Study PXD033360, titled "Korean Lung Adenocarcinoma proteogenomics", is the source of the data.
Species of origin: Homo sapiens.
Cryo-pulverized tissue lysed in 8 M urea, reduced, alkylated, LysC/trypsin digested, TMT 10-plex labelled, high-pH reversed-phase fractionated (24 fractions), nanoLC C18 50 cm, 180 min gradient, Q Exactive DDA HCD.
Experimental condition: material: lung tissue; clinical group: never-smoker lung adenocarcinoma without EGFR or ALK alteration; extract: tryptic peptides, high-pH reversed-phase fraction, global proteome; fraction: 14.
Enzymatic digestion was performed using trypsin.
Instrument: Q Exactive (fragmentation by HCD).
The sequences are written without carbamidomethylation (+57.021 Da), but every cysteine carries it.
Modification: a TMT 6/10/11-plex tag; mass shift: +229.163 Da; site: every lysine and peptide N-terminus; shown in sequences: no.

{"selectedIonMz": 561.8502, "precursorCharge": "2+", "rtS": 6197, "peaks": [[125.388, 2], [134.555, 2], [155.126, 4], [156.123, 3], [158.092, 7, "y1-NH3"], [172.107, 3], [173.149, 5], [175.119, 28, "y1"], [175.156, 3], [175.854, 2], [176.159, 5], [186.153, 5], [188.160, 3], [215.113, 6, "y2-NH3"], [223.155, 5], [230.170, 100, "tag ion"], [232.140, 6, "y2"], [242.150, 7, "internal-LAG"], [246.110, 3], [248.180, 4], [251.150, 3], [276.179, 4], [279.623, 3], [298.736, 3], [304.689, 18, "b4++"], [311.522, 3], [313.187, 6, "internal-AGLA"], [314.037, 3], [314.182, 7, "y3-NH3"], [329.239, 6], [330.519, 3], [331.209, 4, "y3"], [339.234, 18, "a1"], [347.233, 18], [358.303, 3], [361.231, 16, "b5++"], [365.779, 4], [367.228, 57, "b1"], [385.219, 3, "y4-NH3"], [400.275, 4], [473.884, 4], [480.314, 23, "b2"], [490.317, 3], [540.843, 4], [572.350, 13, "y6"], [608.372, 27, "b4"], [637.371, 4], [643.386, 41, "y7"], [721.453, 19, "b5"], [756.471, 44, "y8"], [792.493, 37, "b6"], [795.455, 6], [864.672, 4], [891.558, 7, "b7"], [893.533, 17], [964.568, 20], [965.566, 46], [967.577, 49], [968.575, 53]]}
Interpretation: HLAGLAVGR
Match confidence: 99%
Not ruled out: none in contention
Mods: only the fixed ones
Calculated mass: 1121.6872 Da
Mass error: -1.2 ppm
Share of listed intensity explained: 61%
Backbone bonds with an ion: 8 of 8
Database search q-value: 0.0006
Organism: Homo sapiens
Precursor neutral mass: 1121.686 Da
Residues the ladder does not order: none